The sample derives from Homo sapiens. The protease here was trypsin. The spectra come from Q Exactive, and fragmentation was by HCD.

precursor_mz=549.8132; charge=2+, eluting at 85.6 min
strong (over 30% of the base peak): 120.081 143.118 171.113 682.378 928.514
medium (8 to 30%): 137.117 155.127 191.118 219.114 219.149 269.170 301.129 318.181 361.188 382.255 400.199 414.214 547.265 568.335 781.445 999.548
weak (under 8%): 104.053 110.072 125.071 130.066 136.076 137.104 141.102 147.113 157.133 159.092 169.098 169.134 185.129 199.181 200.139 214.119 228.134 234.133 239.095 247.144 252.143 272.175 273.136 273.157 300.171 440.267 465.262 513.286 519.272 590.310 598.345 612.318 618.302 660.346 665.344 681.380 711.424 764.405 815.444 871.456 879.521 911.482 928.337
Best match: VAFVNWINK[Label:13C(6)15N(2)]
Probability: 0.99
Modifications: a heavy SILAC label on K9
Molecular formula: C47[13C]6H79N11[15N]2O12
Mass error: +0.5 ppm
Share of listed intensity explained: 83%
Backbone bonds with an ion: 8 of 8
Protein: Plastin-1 (PLS1, Q14651)
Neutral mass: 1097.612 Da
Order not shown by the fragments: none
Annotated peaks:
immonium F: 120.081
y1-H2O+: 137.117
a2+: 143.118
y1+: 155.127
immonium W: 159.092
b2+: 171.113
int AF-CO: 191.118
int IN-CO: 200.139
int VN: 214.119
int AF: 219.114
int FV-CO: 219.149
int IN: 228.134
int FV: 247.144
y2-NH3+: 252.143
y2+: 269.170
int NW-CO: 273.136
b3-H2O+: 300.171
int NW: 301.129
b3+: 318.181
int FVN: 361.188
y3+: 382.255
int VNW: 400.199
int NWI: 414.214
b5-H2O+: 513.286
int FVNW: 547.265
y4+: 568.335
y5-NH3+: 665.344
y5+: 682.378
y6+: 781.445
y7-NH3+: 911.482
y7+: 928.514
y8+: 999.548